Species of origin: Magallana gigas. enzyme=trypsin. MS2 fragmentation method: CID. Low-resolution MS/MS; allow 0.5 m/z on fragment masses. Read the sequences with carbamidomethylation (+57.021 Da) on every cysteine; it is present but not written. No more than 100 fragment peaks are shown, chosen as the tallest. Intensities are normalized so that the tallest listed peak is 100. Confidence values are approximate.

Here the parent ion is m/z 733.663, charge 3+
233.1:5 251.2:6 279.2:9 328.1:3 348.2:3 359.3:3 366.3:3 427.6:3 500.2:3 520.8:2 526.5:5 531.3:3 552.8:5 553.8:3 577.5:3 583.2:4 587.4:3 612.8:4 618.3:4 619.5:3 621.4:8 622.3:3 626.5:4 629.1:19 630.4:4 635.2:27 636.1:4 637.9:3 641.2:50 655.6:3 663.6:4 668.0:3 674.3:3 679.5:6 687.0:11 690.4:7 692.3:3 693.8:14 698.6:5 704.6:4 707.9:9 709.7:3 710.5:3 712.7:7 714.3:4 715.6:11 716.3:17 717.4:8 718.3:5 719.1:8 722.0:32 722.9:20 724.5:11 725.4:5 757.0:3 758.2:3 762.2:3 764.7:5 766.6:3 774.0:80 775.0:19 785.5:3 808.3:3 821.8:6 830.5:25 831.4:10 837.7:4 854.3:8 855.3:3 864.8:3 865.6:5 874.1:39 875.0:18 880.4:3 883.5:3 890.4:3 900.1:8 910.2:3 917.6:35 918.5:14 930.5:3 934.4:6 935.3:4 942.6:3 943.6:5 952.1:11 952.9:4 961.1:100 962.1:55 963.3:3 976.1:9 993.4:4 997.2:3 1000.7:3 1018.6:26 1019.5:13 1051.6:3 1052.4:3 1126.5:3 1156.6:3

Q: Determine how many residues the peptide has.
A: Residues: 19.

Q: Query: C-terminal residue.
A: K, lysine.

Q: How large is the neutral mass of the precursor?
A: Take the m/z, subtract 1.00728, multiply what remains by 3, and you get 2197.967 Da.

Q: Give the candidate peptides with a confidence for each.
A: YDSSSISSMHSYHSLQNQK
Confidence in the match: 0.99

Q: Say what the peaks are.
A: 630.4 -> y(5); 854.3 -> y(7); 687.0 -> y(11)^2+; 774.0 -> y(13)^2+; 830.5 -> y(14)^2+; 874.1 -> y(15)^2+; 917.6 -> y(16)^2+; 961.1 -> y(17)^2+; 641.2 -> y(17)^3+; 279.2 -> b(2); 952.1 -> y(17)-H2O^2+; 635.2 -> b(6)-H2O or y(17)-H2O^3+; 855.3 -> y(7) iso1

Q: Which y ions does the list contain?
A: y5, y7, y11, y13, y14, y15, y16 and y17.

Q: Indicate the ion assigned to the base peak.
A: The m/z 961.1 peak is y(17)^2+, meaning the last 17 residues (SSSISSMHSYHSLQNQK), charge 2+.

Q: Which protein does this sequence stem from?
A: Calcium-transporting ATPase (CGI_10023684, K1QZU8), residues 1251 to 1269; number of other genes with the same peptide: 1.